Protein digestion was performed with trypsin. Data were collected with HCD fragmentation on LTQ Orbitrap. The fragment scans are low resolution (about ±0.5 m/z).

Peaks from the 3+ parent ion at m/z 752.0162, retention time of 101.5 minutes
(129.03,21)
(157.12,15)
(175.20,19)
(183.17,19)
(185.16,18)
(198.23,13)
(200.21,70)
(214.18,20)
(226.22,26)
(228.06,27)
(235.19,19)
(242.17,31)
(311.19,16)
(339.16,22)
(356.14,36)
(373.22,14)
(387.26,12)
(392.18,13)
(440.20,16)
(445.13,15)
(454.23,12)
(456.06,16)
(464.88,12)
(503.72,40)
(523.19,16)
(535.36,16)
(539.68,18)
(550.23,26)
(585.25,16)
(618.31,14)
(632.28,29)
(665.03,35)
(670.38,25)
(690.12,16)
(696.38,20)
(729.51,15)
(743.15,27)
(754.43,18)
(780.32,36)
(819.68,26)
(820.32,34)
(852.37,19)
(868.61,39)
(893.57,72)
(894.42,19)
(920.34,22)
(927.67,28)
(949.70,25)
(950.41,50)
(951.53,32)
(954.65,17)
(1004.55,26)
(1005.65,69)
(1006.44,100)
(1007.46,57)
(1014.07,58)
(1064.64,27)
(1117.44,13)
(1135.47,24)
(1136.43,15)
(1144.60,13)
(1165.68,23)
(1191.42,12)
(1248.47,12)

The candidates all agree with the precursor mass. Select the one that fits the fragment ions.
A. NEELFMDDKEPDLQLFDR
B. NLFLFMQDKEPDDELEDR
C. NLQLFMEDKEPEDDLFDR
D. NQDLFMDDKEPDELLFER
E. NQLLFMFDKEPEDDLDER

Chosen: C (NLQLFMEDKEPEDDLFDR). Compare the matched b and y ions: 5 for A, 5 for B, 17 for C, 5 for D and 9 for E.

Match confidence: 99%
Peaks accounted for: 175.20 [y1], 200.21 [a2], 228.06 [b2], 339.16 [b3-NH3], 356.14 [b3], 503.72 [y8^2+], 550.23 [y4], 632.28 [y10^2+], 690.12 [y11^2+], 754.43 [y12^2+], 780.32 [y6], 820.32 [y13^2+], 893.57 [y14^2+], 950.41 [y15^2+], 1006.44 [y8], 1007.46 [y8 isotope], 1014.07 [y16^2+], 1117.44 [y9-H2O], 1135.47 [y9], 1136.43 [y9 isotope], 1248.47 [b10]